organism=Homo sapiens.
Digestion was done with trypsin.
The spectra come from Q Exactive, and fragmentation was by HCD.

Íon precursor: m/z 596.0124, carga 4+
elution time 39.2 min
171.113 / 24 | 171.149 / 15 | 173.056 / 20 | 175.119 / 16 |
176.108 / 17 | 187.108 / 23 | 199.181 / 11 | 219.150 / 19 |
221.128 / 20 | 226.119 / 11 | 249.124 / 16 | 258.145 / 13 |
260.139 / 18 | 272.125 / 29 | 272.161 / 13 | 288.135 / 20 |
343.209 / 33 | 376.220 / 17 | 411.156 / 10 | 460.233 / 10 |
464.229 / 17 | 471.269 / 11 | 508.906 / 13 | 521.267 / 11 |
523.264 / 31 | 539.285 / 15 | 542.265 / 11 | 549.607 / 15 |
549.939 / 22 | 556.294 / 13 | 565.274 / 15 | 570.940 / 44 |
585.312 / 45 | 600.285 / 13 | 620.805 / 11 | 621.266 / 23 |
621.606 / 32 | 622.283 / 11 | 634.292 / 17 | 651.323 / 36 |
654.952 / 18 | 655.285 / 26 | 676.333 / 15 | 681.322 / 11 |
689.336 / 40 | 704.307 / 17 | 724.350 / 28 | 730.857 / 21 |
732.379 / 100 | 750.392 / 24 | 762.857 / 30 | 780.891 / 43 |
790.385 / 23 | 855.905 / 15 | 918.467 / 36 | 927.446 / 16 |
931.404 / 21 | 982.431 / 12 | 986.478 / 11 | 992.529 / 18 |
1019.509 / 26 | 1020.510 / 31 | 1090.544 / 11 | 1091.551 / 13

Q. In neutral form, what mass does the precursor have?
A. By the relation M = (m/z − 1.00728) × 4, M is 2380.020 Da.

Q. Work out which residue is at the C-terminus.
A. Lysine (K)

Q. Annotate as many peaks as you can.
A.
m/z 376.22: y3 +TQK
m/z 539.29: y4 +Y
m/z 676.33: y5 +H
m/z 226.12: y5^3
m/z 790.39: y6 +N
m/z 927.45: y7 +H
m/z 464.23: y7^2
m/z 556.29: y9^2 +AL
m/z 620.81: y10^2 +E
m/z 689.34: y11^2 +H
m/z 762.86: y12^2 +M(+15.99)
m/z 508.91: y12^3
m/z 855.91: y14^2 +SV
m/z 570.94: y14^3
m/z 931.40: y15^2 +C(+47.98)
m/z 621.27: y15^3
m/z 654.95: y16^3 +T
m/z 173.06: b2 +GD
m/z 272.13: b3 +V
m/z 258.15: y2-NH3
m/z 521.27: y4-H2O
m/z 730.86: y12-CH4SO^2
m/z 621.61: y15^3 iso1
m/z 655.29: y16^3 iso1

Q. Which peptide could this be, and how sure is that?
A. GDVFTC(+47.98)SVM(+15.99)HEALHNHYTQK (confidence 0.90)

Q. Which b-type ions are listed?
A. b2 and b3.

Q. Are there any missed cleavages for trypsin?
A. None present.

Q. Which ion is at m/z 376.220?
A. m/z 376.220 is identified as y3, representing the last 3 residues (TQK), charge 1+.